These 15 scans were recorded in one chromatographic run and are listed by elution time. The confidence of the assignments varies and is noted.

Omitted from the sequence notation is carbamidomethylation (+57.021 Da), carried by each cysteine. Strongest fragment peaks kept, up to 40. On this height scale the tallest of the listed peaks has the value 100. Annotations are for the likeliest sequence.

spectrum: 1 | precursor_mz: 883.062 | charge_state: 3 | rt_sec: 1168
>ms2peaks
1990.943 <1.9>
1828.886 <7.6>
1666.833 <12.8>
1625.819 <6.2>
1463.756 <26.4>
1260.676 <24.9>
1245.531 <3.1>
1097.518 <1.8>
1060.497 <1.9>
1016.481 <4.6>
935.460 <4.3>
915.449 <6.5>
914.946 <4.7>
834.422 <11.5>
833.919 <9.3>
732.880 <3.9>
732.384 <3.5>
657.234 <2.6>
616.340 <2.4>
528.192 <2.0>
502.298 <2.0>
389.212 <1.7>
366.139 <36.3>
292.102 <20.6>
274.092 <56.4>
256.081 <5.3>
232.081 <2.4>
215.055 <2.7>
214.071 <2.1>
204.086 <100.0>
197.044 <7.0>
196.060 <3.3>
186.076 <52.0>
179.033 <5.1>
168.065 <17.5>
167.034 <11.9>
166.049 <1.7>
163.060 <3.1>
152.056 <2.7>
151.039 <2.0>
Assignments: none made
Top candidate: unknown

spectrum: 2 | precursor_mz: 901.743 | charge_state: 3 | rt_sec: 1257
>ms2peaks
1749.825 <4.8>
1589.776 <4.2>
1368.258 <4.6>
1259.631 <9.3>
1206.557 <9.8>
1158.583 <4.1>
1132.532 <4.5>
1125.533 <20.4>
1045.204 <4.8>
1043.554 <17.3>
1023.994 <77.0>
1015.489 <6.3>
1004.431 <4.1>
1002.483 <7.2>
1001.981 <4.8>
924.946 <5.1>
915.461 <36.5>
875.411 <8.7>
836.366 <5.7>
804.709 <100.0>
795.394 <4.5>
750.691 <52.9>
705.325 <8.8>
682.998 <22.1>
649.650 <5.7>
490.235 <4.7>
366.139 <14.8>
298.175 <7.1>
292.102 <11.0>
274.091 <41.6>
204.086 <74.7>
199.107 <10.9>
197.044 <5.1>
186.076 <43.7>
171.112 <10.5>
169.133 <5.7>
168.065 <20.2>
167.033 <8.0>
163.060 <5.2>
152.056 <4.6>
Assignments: 490.235 (y_5), 705.325 (y_7 +SQ), 915.461 (y_9 +PL), 1043.554 (y_10 +K), 1158.583 (y_11 +D), 1259.631 (y_12 +T), 1589.776 (y_16), 795.394 (y_16(2+)), 1749.825 (y_17 +C), 875.411 (y_17(2+)), 924.946 (y_18(2+) +V), 199.107 (b_2 +TP), 298.175 (b_3 +V), 1004.431 (b_10), 1132.532 (b_11 +K), 171.112 (a_2), 168.065 (ox HexNAc-2H2O), 186.076 (ox HexNAc-H2O), 204.086 (ox HexNAc), 274.091 (ox NeuAc-H2O), 292.102 (ox NeuAc), 366.139 (ox HexHexNAc), 682.998 (Y0(3+)), 750.691 (Y1(3+)), 1023.994 (Y0(2+)), 1125.533 (Y1(2+))
Top candidate: TPVCSGSVTDKPLSQGNSGR, carrying O-linked sugar of composition HexNAc1Hex1NeuAc1 (+656.228 Da) at an undetermined site (confidence 0.90)

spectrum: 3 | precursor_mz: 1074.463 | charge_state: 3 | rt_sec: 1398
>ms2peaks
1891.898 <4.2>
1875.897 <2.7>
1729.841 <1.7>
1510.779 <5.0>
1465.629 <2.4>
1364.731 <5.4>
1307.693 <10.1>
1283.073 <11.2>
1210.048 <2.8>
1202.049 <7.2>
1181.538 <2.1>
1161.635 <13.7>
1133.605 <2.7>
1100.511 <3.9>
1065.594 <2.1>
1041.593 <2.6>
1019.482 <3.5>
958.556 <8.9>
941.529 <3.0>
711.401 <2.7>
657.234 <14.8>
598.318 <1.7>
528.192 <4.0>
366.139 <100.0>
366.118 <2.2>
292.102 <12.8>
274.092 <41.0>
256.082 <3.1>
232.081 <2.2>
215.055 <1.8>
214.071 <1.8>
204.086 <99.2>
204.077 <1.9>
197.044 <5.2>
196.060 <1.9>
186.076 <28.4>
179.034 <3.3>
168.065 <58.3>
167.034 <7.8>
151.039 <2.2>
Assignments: 598.318 (b_6), 711.401 (b_7 +I), 168.065 (ox HexNAc-2H2O), 186.076 (ox HexNAc-H2O), 204.086 (ox HexNAc), 274.092 (ox NeuAc-H2O), 292.102 (ox NeuAc), 366.139 (ox HexHexNAc), 528.192 (ox Hex2HexNAc), 657.234 (ox HexHexNAcNeuAc), 958.556 (Y0), 1161.635 (Y1), 1307.693 (Y1+Fuc), 1364.731 (Y2), 1510.779 (Y2+Fuc)
Top candidate: TPLTAN[+2262.8143]ITK (confidence 0.90)

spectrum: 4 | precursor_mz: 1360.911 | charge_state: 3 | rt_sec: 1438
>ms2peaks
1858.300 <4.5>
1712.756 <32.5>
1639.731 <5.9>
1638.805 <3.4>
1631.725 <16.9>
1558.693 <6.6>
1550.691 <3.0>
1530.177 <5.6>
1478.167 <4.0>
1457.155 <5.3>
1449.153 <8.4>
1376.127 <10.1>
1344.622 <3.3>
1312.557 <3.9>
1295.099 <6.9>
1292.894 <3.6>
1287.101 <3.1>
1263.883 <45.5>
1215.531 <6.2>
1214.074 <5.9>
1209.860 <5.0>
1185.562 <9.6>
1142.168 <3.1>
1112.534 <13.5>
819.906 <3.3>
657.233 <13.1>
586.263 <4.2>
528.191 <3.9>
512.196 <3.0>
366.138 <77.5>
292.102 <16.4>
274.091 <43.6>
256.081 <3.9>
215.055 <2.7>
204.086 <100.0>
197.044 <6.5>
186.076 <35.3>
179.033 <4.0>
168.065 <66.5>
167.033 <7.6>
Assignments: none made
Top candidate: unknown

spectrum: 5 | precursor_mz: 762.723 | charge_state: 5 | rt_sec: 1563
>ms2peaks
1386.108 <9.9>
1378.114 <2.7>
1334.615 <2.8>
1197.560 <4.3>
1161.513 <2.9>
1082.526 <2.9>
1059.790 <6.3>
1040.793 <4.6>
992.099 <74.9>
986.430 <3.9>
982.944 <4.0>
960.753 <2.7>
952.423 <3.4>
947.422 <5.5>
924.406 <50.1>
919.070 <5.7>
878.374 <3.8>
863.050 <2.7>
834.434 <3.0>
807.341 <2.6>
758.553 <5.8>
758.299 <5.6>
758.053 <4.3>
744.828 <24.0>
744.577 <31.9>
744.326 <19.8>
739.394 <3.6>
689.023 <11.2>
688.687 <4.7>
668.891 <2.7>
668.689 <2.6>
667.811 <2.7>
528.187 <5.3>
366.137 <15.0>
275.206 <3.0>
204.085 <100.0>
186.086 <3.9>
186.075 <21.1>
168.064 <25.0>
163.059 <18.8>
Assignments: 275.206 (y_2 +KK), 739.394 (y_6), 1082.526 (y_9 +VED), 1197.560 (y_10 +D), 1334.615 (y_11 +H), 667.811 (y_11(2+)), 947.422 (y_16(2+)), 982.944 (y_17(2+) +A), 186.086 (b_2 +NA), 807.341 (b_7), 878.374 (b_8 +A), 168.064 (ox HexNAc-2H2O), 186.075 (ox HexNAc-H2O), 204.085 (ox HexNAc), 366.137 (ox HexHexNAc), 528.187 (ox Hex2HexNAc), 668.689 (Y3(5+)), 744.326 (Y1(4+)), 924.406 (Y0(3+)), 992.099 (Y1(3+)), 1040.793 (Y1+Fuc(3+)), 1059.790 (Y2(3+)), 1386.108 (Y0(2+)), 668.891 (Y3(5+) M+1), 744.577 (Y1(4+) M+1), 744.828 (Y1(4+) M+2)
Top candidate: N[+1038.3751]ATYGHYAPGEEFHDVEDAETYKK (confidence 0.90)

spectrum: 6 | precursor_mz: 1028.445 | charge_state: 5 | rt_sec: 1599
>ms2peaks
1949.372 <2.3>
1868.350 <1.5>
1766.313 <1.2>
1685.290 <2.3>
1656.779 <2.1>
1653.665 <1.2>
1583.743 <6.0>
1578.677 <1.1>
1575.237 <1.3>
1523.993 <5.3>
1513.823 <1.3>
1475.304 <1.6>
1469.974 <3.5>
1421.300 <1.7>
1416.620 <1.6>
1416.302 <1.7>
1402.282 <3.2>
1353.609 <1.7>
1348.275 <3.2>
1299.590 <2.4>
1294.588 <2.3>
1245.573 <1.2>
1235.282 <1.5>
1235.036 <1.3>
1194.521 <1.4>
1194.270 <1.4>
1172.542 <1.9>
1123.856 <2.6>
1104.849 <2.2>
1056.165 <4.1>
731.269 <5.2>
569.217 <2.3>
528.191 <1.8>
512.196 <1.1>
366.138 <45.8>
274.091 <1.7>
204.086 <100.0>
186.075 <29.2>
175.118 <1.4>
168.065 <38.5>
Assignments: none made
Top candidate: no reliable match

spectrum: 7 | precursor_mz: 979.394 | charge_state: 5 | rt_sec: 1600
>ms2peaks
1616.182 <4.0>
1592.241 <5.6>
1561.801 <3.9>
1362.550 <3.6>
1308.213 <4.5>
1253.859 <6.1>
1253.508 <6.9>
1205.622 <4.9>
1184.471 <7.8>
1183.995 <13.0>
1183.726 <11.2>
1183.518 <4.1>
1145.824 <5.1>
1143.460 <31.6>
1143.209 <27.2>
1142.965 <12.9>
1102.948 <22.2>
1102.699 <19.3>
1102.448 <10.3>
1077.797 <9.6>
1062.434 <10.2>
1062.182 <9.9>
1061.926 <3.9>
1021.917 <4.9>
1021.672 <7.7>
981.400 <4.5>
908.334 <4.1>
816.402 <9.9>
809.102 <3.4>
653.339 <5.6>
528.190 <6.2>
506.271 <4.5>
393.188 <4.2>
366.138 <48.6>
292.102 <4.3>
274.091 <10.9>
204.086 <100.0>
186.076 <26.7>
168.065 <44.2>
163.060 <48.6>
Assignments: none made
Top candidate: no confident match

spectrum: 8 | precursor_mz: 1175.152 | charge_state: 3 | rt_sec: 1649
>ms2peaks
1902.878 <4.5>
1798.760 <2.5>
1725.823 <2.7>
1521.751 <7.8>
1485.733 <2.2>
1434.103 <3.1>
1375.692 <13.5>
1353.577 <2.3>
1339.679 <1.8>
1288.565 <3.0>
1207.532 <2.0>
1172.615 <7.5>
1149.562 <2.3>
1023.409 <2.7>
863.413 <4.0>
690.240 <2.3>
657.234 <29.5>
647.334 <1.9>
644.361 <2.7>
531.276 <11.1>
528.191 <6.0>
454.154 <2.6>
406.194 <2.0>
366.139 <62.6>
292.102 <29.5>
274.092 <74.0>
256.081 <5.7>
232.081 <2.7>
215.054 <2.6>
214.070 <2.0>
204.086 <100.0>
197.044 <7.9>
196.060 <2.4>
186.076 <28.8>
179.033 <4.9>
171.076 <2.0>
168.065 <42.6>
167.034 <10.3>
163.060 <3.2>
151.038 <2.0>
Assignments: 531.276 (y_5), 644.361 (y_6 +L), 168.065 (ox HexNAc-2H2O), 186.076 (ox HexNAc-H2O), 204.086 (ox HexNAc), 274.092 (ox NeuAc-H2O), 292.102 (ox NeuAc), 366.139 (ox HexHexNAc), 528.191 (ox Hex2HexNAc), 657.234 (ox HexHexNAcNeuAc), 1172.615 (Y0), 1375.692 (Y1), 1521.751 (Y1+Fuc), 1902.878 (Y4)
Top candidate: N[+2350.8304]ETLALPAESK (confidence 0.90)

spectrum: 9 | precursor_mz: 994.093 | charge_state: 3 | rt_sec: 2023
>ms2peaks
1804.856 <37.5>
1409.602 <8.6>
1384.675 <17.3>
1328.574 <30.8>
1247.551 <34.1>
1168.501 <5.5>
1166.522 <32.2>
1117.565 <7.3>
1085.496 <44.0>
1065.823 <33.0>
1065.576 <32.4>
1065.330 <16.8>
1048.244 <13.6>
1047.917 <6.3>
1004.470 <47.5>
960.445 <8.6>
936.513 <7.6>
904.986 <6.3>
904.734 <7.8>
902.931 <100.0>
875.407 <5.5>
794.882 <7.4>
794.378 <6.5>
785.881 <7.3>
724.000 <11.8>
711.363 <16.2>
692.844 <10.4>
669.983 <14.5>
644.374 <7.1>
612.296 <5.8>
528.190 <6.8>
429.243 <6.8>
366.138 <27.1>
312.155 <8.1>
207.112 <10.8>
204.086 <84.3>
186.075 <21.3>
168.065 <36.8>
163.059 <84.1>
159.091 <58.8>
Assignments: none made
Top candidate: not identified

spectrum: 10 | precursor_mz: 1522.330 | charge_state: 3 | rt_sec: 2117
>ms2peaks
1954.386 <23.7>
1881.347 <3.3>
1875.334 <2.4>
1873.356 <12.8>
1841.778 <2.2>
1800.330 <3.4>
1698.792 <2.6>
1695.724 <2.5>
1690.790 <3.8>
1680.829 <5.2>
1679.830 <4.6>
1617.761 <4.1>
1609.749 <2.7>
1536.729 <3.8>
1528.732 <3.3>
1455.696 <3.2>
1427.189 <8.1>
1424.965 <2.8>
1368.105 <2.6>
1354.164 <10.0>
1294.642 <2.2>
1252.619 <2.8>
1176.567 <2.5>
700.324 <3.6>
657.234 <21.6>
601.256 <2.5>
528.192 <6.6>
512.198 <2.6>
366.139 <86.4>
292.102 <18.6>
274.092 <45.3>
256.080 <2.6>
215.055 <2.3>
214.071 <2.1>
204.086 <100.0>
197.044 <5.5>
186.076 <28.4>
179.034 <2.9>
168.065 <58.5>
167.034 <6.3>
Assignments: none made
Top candidate: no peptide assigned

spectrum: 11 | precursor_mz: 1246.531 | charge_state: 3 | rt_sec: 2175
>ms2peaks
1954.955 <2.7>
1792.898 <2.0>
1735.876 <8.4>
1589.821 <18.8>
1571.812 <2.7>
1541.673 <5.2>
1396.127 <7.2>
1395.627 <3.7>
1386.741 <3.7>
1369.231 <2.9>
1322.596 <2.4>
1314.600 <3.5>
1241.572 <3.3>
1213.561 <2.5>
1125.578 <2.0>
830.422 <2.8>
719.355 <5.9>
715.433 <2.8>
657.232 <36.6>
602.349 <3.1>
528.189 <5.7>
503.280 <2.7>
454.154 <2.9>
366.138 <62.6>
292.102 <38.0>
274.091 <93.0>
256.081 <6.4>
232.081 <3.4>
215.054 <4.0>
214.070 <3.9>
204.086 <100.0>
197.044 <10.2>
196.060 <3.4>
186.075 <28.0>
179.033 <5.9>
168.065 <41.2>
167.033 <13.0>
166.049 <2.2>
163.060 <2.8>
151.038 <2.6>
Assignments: 503.280 (y_4), 602.349 (y_5 +V), 715.433 (y_6 +L), 168.065 (ox HexNAc-2H2O), 186.075 (ox HexNAc-H2O), 204.086 (ox HexNAc), 274.091 (ox NeuAc-H2O), 292.102 (ox NeuAc), 366.138 (ox HexHexNAc), 528.189 (ox Hex2HexNAc), 657.232 (ox HexHexNAcNeuAc), 1386.741 (Y0), 1589.821 (Y1), 1735.876 (Y1+Fuc), 1792.898 (Y2), 1954.955 (Y3)
Top candidate: EVN[+2350.8304]DTLLVNELK (confidence 0.90)

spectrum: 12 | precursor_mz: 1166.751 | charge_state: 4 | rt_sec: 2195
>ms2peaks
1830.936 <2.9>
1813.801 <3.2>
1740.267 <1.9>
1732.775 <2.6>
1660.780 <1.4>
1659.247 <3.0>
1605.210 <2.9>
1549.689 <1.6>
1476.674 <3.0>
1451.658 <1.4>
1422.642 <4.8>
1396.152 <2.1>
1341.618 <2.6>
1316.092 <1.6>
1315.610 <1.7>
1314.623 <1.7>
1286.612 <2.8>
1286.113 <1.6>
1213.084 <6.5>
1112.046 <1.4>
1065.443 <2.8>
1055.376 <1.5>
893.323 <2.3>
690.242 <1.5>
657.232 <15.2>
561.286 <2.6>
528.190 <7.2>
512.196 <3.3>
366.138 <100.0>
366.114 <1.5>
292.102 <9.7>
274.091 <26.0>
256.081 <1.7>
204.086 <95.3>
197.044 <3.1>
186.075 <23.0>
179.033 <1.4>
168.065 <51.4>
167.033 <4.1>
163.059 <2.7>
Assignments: none made
Top candidate: unknown

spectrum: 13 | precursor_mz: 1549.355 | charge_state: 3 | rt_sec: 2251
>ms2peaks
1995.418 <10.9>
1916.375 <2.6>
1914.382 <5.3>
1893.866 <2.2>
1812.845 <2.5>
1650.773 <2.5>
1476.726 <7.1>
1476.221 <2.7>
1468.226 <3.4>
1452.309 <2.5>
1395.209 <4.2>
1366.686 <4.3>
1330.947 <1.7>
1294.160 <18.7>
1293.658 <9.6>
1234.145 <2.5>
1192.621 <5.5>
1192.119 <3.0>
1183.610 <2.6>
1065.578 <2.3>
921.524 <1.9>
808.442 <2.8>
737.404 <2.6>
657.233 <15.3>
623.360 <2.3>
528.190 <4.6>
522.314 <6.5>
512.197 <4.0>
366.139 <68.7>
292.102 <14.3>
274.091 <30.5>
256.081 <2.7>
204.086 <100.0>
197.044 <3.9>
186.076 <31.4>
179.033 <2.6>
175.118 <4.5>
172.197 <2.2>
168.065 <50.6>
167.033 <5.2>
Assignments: 175.118 (y_1 +R), 522.314 (y_4 +PHL), 623.360 (y_5 +T), 737.404 (y_6 +N), 808.442 (y_7 +A), 921.524 (y_8 +L), 1065.578 (y_10 +GS), 168.065 (ox HexNAc-2H2O), 186.076 (ox HexNAc-H2O), 204.086 (ox HexNAc), 274.091 (ox NeuAc-H2O), 292.102 (ox NeuAc), 366.139 (ox HexHexNAc), 512.197 (ox HexHexNAcFuc), 528.190 (ox Hex2HexNAc), 657.233 (ox HexHexNAcNeuAc), 1192.119 (Y0(2+)), 1293.658 (Y1(2+)), 1366.686 (Y1+Fuc(2+)), 1395.209 (Y2(2+)), 1468.226 (Y2+Fuc(2+)), 1476.221 (Y3(2+)), 1192.621 (Y0(2+) M+1), 1294.160 (Y1(2+) M+1), 1476.726 (Y3(2+) M+1)
Top candidate: LGLSFNSISAVDN[+2262.8143]GSLANTPHLR (confidence 0.90)

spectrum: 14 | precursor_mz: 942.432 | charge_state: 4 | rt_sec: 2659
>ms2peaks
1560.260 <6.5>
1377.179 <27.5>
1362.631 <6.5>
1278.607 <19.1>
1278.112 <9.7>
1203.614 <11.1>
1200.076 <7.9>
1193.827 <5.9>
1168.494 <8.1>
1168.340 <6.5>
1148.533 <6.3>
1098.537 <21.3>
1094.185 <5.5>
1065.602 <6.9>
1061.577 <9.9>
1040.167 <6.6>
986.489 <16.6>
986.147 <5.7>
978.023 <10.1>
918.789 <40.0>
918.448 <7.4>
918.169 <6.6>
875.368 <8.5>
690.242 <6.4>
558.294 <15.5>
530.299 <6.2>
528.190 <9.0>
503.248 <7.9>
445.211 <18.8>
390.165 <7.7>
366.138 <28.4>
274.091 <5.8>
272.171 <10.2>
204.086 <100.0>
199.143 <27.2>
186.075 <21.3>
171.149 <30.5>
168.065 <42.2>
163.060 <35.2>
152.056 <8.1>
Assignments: none made
Top candidate: no confident match

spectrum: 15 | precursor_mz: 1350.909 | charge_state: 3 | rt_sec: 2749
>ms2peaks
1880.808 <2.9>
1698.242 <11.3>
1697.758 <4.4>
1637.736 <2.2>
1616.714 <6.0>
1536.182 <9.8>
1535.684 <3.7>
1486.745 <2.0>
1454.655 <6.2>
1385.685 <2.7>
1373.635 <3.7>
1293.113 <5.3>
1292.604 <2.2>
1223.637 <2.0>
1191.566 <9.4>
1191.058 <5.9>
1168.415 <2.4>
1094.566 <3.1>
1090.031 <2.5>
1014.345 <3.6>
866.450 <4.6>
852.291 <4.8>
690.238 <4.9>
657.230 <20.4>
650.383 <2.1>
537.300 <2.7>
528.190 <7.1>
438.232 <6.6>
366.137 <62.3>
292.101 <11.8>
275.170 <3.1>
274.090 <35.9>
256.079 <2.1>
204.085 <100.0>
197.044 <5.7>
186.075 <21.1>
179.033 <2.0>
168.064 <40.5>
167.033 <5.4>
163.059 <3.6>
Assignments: 275.170 (y_3 +GAK), 438.232 (y_4 +Y), 537.300 (y_5 +V), 650.383 (y_6 +L), 866.450 (y_8 +SE), 1094.566 (y_10 +DI), 1385.685 (y_12 +YQ), 1486.745 (y_13 +T), 168.064 (ox HexNAc-2H2O), 186.075 (ox HexNAc-H2O), 204.085 (ox HexNAc), 274.090 (ox NeuAc-H2O), 292.101 (ox NeuAc), 366.137 (ox HexHexNAc), 528.190 (ox Hex2HexNAc), 657.230 (ox HexHexNAcNeuAc), 1191.058 (Y1(2+)), 1292.604 (Y2(2+)), 1373.635 (Y3(2+)), 1454.655 (Y4(2+)), 1535.684 (Y5(2+)), 1191.566 (Y1(2+) M+1), 1293.113 (Y2(2+) M+1), 1536.182 (Y5(2+) M+1)
Top candidate: SLTFNETYQDISELVYGAK, glycosylated (about 1873 Da of glycan, composition uncertain) (confidence 0.90)

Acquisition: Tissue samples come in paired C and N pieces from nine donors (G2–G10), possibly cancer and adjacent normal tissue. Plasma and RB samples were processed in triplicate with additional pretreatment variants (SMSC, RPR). The digestion used trypsin. The experiment used HCD for fragmentation.